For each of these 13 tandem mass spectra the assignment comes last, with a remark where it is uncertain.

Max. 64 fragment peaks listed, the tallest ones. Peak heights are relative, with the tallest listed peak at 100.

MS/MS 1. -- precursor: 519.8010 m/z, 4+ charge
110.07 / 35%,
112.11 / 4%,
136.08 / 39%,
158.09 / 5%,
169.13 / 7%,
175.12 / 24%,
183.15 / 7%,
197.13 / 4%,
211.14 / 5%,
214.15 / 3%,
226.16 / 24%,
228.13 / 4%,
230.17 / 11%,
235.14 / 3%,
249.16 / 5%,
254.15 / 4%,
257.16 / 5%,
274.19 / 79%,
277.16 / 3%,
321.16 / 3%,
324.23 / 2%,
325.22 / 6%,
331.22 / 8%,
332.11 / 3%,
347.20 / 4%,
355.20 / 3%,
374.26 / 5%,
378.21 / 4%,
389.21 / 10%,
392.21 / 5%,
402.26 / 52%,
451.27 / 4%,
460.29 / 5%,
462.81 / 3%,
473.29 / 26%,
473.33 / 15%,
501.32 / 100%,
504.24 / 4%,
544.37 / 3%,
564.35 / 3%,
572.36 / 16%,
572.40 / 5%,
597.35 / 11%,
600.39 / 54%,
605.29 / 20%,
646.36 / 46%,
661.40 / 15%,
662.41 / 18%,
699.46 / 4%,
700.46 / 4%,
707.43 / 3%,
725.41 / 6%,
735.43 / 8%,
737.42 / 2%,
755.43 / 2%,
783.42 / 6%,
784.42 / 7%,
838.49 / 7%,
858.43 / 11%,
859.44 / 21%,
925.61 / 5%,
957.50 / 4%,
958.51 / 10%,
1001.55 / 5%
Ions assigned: 136.08 (imm. Y), 110.07 (imm. H), 473.29 (b2), 175.12 (y1), 572.36 (b3), 230.17 (whole tag), 597.35 (y5), 735.43 (b4), 838.49 (y7), 725.41 (y6), 158.09 (y1-NH3), 1001.55 (y8), 460.29 (y4), 347.20 (y3), 707.43 (a4), 544.37 (a3)
First choice: K[TMT6plex]DVYVQLYLQHLTAR
Est. probability: 95%
Bond coverage: 10 of 14
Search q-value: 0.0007
Protein's organism: Homo sapiens
Precursor neutral mass: 2075.175 Da

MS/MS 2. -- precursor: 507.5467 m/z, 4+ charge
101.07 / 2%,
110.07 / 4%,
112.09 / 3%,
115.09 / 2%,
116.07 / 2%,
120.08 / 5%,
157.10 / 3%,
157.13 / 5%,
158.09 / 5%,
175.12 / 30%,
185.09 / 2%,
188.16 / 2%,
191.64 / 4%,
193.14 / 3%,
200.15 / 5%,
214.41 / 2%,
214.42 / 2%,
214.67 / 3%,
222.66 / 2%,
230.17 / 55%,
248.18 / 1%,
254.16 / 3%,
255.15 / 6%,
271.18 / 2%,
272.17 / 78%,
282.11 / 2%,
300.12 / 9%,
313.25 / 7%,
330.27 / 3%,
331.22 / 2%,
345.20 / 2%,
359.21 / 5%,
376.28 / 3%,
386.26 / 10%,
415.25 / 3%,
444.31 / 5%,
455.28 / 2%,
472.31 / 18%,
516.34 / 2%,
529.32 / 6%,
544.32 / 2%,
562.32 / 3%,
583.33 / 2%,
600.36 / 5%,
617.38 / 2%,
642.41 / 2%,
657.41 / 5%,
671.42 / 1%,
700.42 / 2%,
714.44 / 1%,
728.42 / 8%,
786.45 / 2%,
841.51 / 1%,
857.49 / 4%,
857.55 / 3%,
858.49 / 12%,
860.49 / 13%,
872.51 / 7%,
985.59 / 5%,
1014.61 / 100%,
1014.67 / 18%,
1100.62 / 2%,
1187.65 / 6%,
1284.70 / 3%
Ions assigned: 272.17 (y2), 230.17 (whole tag), 175.12 (y1), 472.31 (b2), 300.12 (internal PSD), 255.15 (y2-NH3), 444.31 (a2), 158.09 (y1-NH3), 112.09 (imm. R-NH3), 254.16 (y2-H2O), 282.11 (internal PSD-H2O), 455.28 (b2-NH3), 101.07 (imm. Q), 700.42 (b9++), 516.34 (internal GTK[TMT6plex]), 714.44 (internal K[TMT6plex]LQD)
First choice: NK[TMT6plex]PSDLGTK[TMT6plex]LQDPR
Est. probability: 90%
Bond coverage: 4 of 13
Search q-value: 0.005
Protein's organism: Homo sapiens
Precursor neutral mass: 2026.158 Da

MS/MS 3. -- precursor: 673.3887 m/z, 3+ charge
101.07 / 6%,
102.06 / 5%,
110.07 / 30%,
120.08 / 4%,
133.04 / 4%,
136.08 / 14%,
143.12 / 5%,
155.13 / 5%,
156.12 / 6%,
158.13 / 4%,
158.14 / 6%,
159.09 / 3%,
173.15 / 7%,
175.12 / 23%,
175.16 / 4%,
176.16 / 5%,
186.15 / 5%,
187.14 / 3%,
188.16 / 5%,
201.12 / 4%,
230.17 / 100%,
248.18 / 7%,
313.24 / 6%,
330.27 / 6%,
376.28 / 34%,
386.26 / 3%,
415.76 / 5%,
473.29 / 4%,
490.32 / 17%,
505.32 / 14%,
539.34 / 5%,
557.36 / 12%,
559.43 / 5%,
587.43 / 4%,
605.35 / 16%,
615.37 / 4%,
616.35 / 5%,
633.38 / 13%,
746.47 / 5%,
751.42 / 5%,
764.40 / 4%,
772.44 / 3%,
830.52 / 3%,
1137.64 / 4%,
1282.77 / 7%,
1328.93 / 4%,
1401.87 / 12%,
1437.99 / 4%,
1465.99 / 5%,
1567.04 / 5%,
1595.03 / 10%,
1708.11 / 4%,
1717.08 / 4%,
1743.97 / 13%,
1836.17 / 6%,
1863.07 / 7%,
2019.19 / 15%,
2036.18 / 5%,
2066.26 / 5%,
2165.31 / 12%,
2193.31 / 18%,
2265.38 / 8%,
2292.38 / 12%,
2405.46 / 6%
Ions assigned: 230.17 (whole tag), 376.28 (y1), 505.32 (y2), 633.38 (y3), 557.36 (b3), 101.07 (imm. Q), 616.35 (y3-NH3), 746.47 (y4), 102.06 (imm. E), 615.37 (y3-H2O)
First choice: AQK[TMT6plex]LADDLSTLQEK[TMT6plex]
Est. probability: 90%
Bond coverage: 5 of 13
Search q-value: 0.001
Protein's organism: Homo sapiens
Precursor neutral mass: 2017.144 Da

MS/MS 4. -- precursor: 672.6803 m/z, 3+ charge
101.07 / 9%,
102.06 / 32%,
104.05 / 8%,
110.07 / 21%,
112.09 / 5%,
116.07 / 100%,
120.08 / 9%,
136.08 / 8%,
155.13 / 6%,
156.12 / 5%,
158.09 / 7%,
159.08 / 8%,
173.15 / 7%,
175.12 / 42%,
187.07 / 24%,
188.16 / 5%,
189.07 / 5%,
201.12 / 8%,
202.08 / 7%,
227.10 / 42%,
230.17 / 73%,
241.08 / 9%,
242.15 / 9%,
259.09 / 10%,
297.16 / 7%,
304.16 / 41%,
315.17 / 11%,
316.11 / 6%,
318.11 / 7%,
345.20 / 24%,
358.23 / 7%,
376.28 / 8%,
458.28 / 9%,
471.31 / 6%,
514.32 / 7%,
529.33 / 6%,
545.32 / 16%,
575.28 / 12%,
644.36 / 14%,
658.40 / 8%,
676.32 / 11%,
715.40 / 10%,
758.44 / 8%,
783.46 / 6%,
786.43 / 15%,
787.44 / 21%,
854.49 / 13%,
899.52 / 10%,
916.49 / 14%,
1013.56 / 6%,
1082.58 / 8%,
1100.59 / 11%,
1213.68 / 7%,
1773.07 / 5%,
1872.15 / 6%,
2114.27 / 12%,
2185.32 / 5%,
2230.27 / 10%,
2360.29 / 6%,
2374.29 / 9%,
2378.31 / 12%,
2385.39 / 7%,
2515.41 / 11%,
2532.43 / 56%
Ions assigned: 116.07 (y1), 230.17 (whole tag), 227.10 (y2-H2O), 102.06 (imm. E), 786.43 (b6), 644.36 (b4), 315.17 (internal INS), 1100.59 (b9), 715.40 (b5), 899.52 (b7), 101.07 (imm. Q), 104.05 (imm. M), 758.44 (a6), 1082.58 (b9-H2O), 1213.68 (b10), 297.16 (internal INS-H2O), 318.11 (internal MGE), 316.11 (internal GEE), 529.33 (b3), 1013.56 (b8)
First choice: GNK[TMT6plex]DAAINSLLQMGEEP
Est. probability: 99%
Bond coverage: 9 of 16
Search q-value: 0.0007
Protein's organism: Homo sapiens
Precursor neutral mass: 2015.019 Da

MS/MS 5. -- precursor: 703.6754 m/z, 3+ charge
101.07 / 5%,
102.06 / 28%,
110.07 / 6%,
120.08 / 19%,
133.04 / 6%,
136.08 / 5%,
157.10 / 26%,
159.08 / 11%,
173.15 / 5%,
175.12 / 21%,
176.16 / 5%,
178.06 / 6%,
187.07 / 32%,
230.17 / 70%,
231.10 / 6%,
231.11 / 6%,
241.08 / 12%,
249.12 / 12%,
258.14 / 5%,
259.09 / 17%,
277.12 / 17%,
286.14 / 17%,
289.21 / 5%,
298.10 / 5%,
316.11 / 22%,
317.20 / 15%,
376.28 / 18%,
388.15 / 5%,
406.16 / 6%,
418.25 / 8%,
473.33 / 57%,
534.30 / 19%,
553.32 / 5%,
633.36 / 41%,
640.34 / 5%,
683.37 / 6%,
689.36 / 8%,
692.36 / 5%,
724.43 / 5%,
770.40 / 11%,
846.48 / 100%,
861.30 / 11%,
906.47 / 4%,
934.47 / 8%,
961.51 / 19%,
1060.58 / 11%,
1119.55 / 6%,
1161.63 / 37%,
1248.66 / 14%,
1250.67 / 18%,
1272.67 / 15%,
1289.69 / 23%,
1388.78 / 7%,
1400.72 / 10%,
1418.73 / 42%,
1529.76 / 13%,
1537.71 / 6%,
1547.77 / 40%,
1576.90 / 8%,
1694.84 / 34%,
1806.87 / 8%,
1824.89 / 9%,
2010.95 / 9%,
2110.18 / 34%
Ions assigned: 846.48 (y5), 230.17 (whole tag), 1418.73 (y10), 633.36 (y3), 1547.77 (y11), 1161.63 (y8), 1694.84 (y12), 187.07 (internal GE), 102.06 (imm. E), 157.10 (b2), 1289.69 (y9), 316.11 (internal GEE), 961.51 (y6), 120.08 (imm. F), 376.28 (y1), 259.09 (internal EE), 286.14 (b3), 277.12 (internal EF), 1272.67 (y9-NH3), 1529.76 (y11-H2O), 241.08 (internal EE-H2O), 249.12 (internal EF-CO), 159.08 (internal GE-CO), 1060.58 (y7), 1400.72 (y10-H2O), 133.04 (imm. C(cam)), 406.16 (internal EEF), 231.10 (internal EE-CO), 298.10 (internal GEE-H2O), 388.15 (internal EEF-H2O), 258.14 (a3), 101.07 (imm. Q)
First choice: VGEEFEEQTVDGRPC[Carbamidomethyl]K[TMT6plex]
Est. probability: 99%
Bond coverage: 12 of 15
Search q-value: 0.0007
Protein's organism: Homo sapiens
Precursor neutral mass: 2108.004 Da

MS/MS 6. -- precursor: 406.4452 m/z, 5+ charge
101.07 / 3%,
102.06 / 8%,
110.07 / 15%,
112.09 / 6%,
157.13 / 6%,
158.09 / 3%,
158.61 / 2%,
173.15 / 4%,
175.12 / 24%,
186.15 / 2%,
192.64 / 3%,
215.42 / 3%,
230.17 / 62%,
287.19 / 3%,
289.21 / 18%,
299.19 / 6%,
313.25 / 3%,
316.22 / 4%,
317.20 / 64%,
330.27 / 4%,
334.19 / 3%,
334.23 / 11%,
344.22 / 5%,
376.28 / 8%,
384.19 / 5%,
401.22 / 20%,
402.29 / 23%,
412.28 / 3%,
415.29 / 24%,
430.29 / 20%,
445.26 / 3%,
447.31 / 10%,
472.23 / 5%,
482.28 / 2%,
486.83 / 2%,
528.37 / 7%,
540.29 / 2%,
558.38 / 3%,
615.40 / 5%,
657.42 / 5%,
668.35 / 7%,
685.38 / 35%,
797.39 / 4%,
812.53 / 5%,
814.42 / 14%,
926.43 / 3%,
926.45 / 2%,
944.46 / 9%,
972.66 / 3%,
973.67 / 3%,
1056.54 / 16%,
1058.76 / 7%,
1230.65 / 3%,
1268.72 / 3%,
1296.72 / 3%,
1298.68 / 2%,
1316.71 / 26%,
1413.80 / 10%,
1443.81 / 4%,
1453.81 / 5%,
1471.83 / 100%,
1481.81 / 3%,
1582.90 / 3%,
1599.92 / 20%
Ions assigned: 230.17 (whole tag), 685.38 (y5), 175.12 (y1), 401.22 (y3), 1056.54 (y8), 814.42 (y6), 1413.80 (y9), 102.06 (imm. E), 528.37 (internal IK[TMT6plex]G), 668.35 (y5-NH3), 112.09 (imm. R-NH3), 472.23 (y7++), 1453.81 (y10-NH3), 384.19 (y3-NH3), 615.40 (b4), 657.42 (internal GK[TMT6plex]LE), 797.39 (y6-NH3), 973.67 (b5 M+1), 972.66 (b5), 158.09 (y1-NH3), 334.19 (y5-H2O++), 926.43 (y7-NH3), 101.07 (imm. Q), 558.38 (b3), 486.83 (b5++), 540.29 (y4-NH3)
First choice: SIK[TMT6plex]GK[TMT6plex]LEEQRPER
Est. probability: 99%
Bond coverage: 8 of 12
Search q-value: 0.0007
Protein's organism: Homo sapiens
Precursor neutral mass: 2027.190 Da

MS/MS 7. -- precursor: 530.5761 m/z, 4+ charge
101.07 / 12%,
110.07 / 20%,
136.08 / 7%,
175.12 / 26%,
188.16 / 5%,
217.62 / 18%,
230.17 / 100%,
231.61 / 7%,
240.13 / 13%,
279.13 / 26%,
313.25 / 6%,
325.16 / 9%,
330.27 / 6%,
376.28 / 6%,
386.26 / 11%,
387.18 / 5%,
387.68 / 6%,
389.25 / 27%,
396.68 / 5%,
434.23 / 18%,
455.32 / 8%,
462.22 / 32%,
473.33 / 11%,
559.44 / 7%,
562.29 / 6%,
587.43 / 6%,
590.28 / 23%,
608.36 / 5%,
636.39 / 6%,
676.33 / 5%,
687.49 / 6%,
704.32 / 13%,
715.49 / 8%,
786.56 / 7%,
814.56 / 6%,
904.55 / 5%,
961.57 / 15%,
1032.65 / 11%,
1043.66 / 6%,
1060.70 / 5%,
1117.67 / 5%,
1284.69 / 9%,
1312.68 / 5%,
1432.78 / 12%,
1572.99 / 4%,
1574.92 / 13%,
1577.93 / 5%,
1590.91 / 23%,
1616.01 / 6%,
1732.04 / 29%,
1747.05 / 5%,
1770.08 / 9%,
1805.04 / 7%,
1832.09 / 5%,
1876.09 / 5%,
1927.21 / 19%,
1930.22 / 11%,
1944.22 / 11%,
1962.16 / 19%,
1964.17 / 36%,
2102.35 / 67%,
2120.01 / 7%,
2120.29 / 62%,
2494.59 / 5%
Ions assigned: 230.17 (whole tag), 389.25 (y3), 175.12 (y1), 101.07 (imm. Q), 715.49 (b2), 786.56 (a3), 559.44 (a1), 687.49 (a2), 814.56 (b3), 587.43 (b1), 1616.01 (b8), 1043.66 (b5), 1832.09 (b10)
First choice: [TMT6plex]-K[TMT6plex]QVQTSQK[TMT6plex]N[Deamidated]TLR
Est. probability: 75%
Precursor neutral mass: 2118.275 Da

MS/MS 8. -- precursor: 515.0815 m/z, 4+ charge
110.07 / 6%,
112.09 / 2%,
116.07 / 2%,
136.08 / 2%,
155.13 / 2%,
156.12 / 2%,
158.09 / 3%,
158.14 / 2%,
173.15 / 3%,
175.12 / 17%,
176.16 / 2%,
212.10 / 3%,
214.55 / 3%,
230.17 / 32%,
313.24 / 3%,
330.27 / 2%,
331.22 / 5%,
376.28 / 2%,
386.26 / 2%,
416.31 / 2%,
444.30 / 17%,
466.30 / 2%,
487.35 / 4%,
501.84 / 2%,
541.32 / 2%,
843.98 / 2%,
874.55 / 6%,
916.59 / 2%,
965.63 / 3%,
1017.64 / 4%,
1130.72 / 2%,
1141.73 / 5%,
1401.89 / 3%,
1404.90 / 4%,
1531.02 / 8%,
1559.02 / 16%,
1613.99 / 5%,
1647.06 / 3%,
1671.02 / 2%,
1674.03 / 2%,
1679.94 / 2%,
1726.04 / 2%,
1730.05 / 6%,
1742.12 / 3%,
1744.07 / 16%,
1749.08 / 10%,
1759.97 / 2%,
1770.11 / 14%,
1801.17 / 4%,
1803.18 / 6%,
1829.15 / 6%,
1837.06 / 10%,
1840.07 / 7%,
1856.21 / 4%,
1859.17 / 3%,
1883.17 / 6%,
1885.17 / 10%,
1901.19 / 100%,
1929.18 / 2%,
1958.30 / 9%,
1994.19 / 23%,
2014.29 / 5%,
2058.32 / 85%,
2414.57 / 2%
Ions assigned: 230.17 (whole tag), 175.12 (y1), 1559.02 (b7), 1770.11 (b9), 1531.02 (a7), 331.22 (b1), 1141.73 (y8), 1017.64 (b4), 1742.12 (a9), 158.09 (y1-NH3), 112.09 (imm. R-NH3), 1130.72 (b5), 916.59 (b3), 541.32 (b2-H2O)
First choice: [TMT6plex]-TK[Succinyl]K[TMT6plex]TLAK[TMT6plex]PNIR
Est. probability: 40%
Precursor neutral mass: 2056.297 Da

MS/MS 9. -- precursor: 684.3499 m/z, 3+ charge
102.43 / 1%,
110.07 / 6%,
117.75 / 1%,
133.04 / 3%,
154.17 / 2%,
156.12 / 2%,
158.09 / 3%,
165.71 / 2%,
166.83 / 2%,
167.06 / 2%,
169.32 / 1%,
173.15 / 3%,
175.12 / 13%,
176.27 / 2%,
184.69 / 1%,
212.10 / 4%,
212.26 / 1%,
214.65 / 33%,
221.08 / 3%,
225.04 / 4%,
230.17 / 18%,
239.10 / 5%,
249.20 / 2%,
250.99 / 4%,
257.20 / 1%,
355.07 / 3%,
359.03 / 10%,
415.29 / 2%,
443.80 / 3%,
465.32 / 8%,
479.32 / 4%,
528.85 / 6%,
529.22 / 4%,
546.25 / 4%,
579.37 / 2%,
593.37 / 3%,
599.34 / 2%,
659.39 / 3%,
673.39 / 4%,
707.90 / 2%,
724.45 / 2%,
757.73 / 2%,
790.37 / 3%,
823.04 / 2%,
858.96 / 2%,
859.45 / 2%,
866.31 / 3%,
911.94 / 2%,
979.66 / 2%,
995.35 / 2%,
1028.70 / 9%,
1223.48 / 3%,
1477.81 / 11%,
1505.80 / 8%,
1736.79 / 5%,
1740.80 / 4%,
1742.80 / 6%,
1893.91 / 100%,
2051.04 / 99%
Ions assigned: 2051.04 (precursor), 230.17 (whole tag), 175.12 (y1), 1477.81 (a10), 1505.80 (b10), 528.85 (b7++), 673.39 (b9++), 529.22 (y4-NH3), 546.25 (y4), 479.32 (b6++), 593.37 (b8++), 443.80 (b5++), 133.04 (imm. C(cam)), 158.09 (y1-NH3), 790.37 (y11++), 866.31 (y6), 858.96 (b12++), 995.35 (y7), 415.29 (b4++)
First choice: GGK[TMT6plex]K[TMT6plex]GAVEC[Carbamidomethyl]C[Carbamidomethyl]PNC[Carbamidomethyl]R
Est. probability: 90%
Bond coverage: 10 of 13
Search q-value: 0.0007
Protein's organism: Homo sapiens
Precursor neutral mass: 2050.028 Da

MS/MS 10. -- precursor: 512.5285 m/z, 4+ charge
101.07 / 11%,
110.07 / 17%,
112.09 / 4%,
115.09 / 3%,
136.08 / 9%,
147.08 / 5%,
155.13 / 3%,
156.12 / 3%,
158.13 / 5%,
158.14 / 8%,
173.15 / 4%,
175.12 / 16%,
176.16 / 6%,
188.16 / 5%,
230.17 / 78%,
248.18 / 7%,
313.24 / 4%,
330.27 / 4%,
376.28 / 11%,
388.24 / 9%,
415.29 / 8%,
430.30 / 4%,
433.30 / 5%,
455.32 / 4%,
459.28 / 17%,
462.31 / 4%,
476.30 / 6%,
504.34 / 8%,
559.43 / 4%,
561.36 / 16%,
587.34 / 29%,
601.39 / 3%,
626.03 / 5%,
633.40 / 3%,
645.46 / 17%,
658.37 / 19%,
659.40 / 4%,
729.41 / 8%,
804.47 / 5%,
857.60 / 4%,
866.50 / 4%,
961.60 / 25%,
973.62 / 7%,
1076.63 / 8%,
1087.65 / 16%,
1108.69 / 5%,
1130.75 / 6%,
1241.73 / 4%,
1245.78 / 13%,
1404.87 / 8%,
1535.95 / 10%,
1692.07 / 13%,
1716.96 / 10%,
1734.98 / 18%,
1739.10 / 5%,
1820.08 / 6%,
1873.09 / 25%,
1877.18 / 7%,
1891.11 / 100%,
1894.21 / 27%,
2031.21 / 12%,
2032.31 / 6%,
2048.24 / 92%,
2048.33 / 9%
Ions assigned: 230.17 (whole tag), 587.34 (b4), 658.37 (b5), 459.28 (b3), 561.36 (y3), 101.07 (imm. Q), 388.24 (b2), 729.41 (b6), 504.34 (y2), 147.08 (y1)
First choice: [TMT6plex]-SAAQAAAQTNSNAAGK[TMT6plex]Q
Est. probability: 90%
Bond coverage: 8 of 16
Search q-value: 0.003
Protein's organism: Homo sapiens
Precursor neutral mass: 2046.085 Da

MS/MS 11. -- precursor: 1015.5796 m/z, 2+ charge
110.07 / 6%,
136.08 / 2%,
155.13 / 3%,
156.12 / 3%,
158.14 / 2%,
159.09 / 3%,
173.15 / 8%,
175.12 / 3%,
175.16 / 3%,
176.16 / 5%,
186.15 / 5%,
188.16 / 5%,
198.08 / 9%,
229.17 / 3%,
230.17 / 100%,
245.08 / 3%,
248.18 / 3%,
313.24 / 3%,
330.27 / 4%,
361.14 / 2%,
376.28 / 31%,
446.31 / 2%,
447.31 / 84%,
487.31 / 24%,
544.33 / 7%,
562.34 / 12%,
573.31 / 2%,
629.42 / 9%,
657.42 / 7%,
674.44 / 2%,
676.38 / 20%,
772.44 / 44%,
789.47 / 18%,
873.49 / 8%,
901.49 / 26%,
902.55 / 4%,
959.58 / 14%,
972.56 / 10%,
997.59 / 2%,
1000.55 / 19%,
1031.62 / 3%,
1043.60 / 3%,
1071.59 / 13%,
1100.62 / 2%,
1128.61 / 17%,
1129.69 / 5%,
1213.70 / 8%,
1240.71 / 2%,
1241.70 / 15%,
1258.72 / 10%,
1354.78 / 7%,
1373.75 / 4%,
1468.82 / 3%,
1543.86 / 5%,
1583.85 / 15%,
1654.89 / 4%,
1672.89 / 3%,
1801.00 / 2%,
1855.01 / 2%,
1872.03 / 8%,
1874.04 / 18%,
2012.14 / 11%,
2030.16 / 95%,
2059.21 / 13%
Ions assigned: 230.17 (whole tag), 2030.16 (precursor), 447.31 (y2), 772.44 (b5), 376.28 (y1), 901.49 (b6), 487.31 (b2), 676.38 (y4), 1000.55 (b7), 789.47 (y5), 1128.61 (b9), 1241.70 (b10), 1583.85 (b13), 959.58 (y7), 1071.59 (b8), 562.34 (y3), 972.56 (a7), 1258.72 (y10), 629.42 (a4), 1213.70 (a10), 873.49 (a6), 657.42 (b4), 1354.78 (b11), 544.33 (b3), 1129.69 (y9), 1543.86 (y13), 1373.75 (y11), 330.27 (a1), 902.55 (y6), 1654.89 (b14), 1468.82 (b12), 1043.60 (a8), 1672.89 (y14), 245.08 (internal DE), 1240.71 (y10-H2O), 1100.62 (a9)
First choice: K[TMT6plex]EGLDEVAGIINDAK[TMT6plex]
Est. probability: 99%
Bond coverage: 14 of 14
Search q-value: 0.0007
Protein's organism: Homo sapiens
Precursor neutral mass: 2029.145 Da

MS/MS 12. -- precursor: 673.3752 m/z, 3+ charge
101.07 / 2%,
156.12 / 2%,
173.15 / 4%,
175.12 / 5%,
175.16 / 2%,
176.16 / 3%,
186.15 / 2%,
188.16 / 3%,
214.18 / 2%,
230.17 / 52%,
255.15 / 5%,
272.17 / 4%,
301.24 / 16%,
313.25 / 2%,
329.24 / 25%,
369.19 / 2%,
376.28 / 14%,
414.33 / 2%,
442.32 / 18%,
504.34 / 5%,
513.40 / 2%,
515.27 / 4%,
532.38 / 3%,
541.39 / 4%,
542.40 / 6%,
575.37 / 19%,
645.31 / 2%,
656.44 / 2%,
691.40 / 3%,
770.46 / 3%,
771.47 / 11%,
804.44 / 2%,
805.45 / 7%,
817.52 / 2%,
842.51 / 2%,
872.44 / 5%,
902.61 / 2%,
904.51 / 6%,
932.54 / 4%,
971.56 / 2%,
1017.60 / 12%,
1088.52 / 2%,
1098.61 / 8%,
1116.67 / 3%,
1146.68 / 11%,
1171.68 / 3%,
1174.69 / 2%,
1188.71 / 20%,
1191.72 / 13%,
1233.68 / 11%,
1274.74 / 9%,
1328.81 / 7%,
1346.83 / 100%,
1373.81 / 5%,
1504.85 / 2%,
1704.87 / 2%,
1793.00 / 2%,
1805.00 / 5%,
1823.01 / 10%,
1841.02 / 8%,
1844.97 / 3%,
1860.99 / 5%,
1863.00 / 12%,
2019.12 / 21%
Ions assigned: 230.17 (whole tag), 1146.68 (b6), 1274.74 (b7), 175.12 (y1), 1373.81 (b8), 255.15 (y2-NH3), 872.44 (y7), 272.17 (y2), 1504.85 (b9), 817.52 (b3), 645.31 (y5), 369.19 (y3-NH3), 1088.52 (y9), 101.07 (imm. Q)
First choice: [TMT6plex]-TEK[TMT6plex]LTDQVMQNPR
Est. probability: 90%
Bond coverage: 8 of 12
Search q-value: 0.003
Protein's organism: Homo sapiens
Precursor neutral mass: 2017.104 Da

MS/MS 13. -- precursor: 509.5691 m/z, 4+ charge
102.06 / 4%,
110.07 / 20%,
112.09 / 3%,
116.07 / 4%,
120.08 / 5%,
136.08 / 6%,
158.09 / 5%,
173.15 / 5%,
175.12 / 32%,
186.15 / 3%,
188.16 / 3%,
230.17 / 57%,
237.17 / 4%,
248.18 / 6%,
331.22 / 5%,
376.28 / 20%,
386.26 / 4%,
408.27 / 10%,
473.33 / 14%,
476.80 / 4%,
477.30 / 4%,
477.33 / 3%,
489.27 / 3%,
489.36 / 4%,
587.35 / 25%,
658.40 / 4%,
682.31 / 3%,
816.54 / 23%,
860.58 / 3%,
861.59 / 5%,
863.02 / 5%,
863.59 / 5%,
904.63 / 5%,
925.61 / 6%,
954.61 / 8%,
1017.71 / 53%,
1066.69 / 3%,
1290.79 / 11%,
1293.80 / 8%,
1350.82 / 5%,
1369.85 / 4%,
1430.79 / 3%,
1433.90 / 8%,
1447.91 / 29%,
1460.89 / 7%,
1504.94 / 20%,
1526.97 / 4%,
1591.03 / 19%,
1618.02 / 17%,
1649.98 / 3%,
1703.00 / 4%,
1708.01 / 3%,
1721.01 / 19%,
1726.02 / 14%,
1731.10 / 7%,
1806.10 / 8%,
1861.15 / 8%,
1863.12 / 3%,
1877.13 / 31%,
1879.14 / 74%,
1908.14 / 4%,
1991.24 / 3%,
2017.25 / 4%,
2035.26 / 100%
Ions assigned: 230.17 (whole tag), 175.12 (y1), 1447.91 (b7), 587.35 (y5), 1504.94 (b8), 1618.02 (b9), 1731.10 (b10), 331.22 (b1), 158.09 (y1-NH3), 102.06 (imm. E), 112.09 (imm. R-NH3)
First choice: [TMT6plex]-TK[TMT6plex]SSK[TMT6plex]LDGLLER with an M+1 precursor
Est. probability: 99%
Bond coverage: 6 of 11
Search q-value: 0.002
Protein's organism: Homo sapiens
Precursor neutral mass: 2034.247 Da (M+1 peak)

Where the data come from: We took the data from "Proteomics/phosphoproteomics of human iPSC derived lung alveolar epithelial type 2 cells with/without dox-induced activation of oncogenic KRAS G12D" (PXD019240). The sample was obtained from Homo sapiens. The enzyme used for digestion was trypsin. Run on Q Exactive HF-X. Peaks come from MaxQuant's processed lists, in which most multiply charged fragments are given as 1+.